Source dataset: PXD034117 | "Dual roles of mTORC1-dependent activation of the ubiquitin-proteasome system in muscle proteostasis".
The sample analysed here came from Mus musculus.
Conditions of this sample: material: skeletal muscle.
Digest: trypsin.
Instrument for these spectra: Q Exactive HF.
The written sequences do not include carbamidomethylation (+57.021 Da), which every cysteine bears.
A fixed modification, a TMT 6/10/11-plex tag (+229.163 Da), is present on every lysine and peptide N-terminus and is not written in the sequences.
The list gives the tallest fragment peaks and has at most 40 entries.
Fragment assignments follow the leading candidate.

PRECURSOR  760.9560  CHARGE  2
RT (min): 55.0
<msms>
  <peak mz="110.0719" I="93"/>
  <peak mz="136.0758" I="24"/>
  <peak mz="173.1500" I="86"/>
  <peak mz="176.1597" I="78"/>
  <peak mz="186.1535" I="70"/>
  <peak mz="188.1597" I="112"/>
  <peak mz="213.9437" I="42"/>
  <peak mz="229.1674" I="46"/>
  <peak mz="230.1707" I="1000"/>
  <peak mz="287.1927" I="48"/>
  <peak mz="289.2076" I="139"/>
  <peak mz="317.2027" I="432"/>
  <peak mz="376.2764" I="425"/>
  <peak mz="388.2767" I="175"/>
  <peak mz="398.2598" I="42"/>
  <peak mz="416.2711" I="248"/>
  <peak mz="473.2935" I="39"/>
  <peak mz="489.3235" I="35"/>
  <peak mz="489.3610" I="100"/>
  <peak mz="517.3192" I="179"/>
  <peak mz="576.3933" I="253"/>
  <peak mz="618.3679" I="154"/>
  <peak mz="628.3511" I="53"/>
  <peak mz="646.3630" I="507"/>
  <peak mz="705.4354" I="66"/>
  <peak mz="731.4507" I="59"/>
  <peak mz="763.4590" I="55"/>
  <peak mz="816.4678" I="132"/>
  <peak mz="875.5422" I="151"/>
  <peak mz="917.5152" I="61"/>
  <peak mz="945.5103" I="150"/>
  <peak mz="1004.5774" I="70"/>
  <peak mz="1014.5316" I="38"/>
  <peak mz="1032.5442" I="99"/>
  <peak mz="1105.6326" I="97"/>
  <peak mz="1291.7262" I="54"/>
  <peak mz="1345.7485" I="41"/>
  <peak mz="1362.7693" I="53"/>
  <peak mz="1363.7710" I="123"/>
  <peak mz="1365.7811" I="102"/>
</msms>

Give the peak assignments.
y1 (376.28); y2 (489.36); y3 (576.39); y4 (705.44); y6 (875.54); y7 (1004.58); y8 (1105.63); b1 (317.20); b2 (416.27); b3 (517.32); b4 (646.36); b6 (816.47); b7 (945.51); b8 (1032.54); b2-H2O (398.26); b4-H2O (628.35); b8-H2O (1014.53); a1 (289.21); a2 (388.28); a3 (489.32); a4 (618.37); a7 (917.52); whole tag (230.17)

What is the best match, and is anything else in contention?
SVTELGESLK
Conf.: high, 99%

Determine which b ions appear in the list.
b1, b2, b3, b4, b6, b7 and b8.

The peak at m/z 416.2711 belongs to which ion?
mz=416.2711; ion=b2; description=the first 2 residues (SV), charge 1+